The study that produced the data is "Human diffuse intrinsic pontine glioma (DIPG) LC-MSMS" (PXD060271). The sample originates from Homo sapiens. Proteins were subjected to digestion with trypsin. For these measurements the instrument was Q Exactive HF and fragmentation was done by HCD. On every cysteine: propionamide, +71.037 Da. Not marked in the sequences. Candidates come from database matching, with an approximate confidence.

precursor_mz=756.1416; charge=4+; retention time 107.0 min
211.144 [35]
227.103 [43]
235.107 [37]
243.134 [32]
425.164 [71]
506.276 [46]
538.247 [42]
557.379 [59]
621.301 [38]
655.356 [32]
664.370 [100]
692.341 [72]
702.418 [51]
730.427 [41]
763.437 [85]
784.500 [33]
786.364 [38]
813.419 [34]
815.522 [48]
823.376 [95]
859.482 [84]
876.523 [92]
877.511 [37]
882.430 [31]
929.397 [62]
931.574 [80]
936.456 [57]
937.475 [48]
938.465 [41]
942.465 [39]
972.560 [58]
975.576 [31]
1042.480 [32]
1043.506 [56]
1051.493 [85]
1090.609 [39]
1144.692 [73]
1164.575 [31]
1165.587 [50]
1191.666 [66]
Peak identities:
- y5, 655.356
- y7, 813.419
- b8, 929.397
- y8, 942.465
- b9, 1042.480
- y9, 1043.506
Candidate peptides:
- HMVSSMQQILPIVWNTLTESAAFYVR	60%
- another sequence or form	40%
Precursor neutral mass: 3020.537 Da